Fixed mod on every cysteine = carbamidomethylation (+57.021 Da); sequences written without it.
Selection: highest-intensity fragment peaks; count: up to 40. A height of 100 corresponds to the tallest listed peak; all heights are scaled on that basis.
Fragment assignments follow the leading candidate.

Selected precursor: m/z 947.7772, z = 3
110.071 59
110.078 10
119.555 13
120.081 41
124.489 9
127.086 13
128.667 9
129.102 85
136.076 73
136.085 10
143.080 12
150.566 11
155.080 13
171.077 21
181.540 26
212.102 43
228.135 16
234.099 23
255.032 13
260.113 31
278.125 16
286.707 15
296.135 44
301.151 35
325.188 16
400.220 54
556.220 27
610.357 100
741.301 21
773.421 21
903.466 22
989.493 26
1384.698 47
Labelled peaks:
y3 +D(-h2o)GK: 301.15
y4 +V: 400.22
y6 +PL: 610.36
y7 +Y: 773.42
y9 +SE: 989.49
b3 +GTH: 296.14
b5 +ME: 556.22
b7 +NA: 741.30
y1-H2O: 129.10
y16-NH3^2+: 903.47
b3-H2O: 278.13
internal PN: 212.10
internal NL: 228.14
internal PNL: 325.19
immonium H: 110.07
immonium F: 120.08
immonium Y: 136.08
Likeliest peptide: GTHMENAYDFYKPNLASEYPLVD(-h2o)GK 0.40

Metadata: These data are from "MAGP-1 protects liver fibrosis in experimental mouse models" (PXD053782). Sample source (organism): Mus musculus. Sample details: material: liver extracellular matrix scaffold; genotype: wild type (Mfap2+/+ littermate); treatment: carbon tetrachloride (CCl4) injection; time: 8 weeks of CCl4; extract: decellularized insoluble matrix, in-solution digest. Peptides were produced with trypsin as the protease. Mass spectrometer LTQ Orbitrap Elite, fragmentation HCD.